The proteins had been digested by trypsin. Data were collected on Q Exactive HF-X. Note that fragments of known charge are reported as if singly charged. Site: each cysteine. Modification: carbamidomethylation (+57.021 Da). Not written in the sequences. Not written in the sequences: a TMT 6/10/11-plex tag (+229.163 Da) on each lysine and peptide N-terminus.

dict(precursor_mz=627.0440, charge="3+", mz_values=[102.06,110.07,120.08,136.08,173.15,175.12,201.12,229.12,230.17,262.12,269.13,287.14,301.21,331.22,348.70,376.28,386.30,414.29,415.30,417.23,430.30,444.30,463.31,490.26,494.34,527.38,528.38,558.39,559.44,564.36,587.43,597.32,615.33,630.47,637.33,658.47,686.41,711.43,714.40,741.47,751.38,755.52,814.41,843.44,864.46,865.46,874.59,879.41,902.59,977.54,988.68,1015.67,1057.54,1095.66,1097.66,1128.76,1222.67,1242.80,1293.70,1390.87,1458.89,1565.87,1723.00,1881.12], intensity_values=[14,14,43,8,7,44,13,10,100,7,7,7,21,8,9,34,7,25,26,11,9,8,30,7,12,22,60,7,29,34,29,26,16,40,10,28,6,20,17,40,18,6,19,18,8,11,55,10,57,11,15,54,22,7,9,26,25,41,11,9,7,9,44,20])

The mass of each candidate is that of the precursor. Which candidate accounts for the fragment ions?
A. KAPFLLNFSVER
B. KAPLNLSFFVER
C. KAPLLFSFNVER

A
b and y ions matched in the spectrum: 13 for A, 4 for B and 6 for C.

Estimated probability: 99%
Ion assignments:
| m/z | ion |
|---|---|
| 175.12 | y1 |
| 490.26 | y4 |
| 637.33 | y5 |
| 751.38 | y6 |
| 864.46 | y7 |
| 977.54 | y8 |
| 587.43 | b1 |
| 658.47 | b2 |
| 755.52 | b3 |
| 902.59 | b4 |
| 1015.67 | b5 |
| 1128.76 | b6 |
| 1242.80 | b7 |
| 287.14 | y2-NH3 |
| 1458.89 | b9-H2O |
| 559.44 | a1 |
| 630.47 | a2 |
| 874.59 | a4 |
| 102.06 | E immonium |
| 120.08 | F immonium |
| 230.17 | intact tag |